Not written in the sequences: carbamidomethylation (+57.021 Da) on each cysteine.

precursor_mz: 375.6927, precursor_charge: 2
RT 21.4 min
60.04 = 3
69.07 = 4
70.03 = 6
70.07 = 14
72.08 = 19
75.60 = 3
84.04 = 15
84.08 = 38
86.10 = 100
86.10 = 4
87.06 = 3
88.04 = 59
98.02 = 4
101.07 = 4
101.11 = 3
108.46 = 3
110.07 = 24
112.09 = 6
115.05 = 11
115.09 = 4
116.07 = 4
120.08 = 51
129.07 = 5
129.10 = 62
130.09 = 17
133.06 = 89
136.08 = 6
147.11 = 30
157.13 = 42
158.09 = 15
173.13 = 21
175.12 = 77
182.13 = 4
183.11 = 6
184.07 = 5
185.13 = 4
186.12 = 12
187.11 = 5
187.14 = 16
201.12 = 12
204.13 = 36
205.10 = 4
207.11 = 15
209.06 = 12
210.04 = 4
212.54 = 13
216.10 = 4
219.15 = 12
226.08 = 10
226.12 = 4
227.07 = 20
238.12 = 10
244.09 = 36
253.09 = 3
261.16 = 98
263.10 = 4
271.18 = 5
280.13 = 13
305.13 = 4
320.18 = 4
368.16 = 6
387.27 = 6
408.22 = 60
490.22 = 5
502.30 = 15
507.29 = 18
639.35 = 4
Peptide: DQVFGGK
Confidence: 0.99
Calculated mass: 749.3708 Da; Error: +0.1 ppm; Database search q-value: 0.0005; Measured neutral mass: 749.371 Da; Residues whose order the peaks leave open: D1-Q2
Fragment matches:
  72.08 imm. V
  84.04 imm. Q-NH3
  84.08 imm. K-NH3
  88.04 a1
  101.07 imm. Q
  101.11 imm. K
  120.08 imm. F
  129.10 y1-H2O
  130.09 y1-NH3
  147.11 y1
  186.12 y2-H2O
  187.11 y2-NH3
  204.13 y2
  216.10 a2
  226.08 b2-H2O
  227.07 b2-NH3
  244.09 b2
  261.16 y3
  408.22 y4
  490.22 b4
  507.29 y5

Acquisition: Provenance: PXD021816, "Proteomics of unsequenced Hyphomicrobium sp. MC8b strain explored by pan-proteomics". The sample material stems from Hyphomicrobium sp. MC8b. Conditions of this sample: strain: MC8b; material: cells; medium: mineral minimal medium; time: exponential phase; genome: PRJEB40967. The sample was digested using trypsin. Run on Q Exactive HF.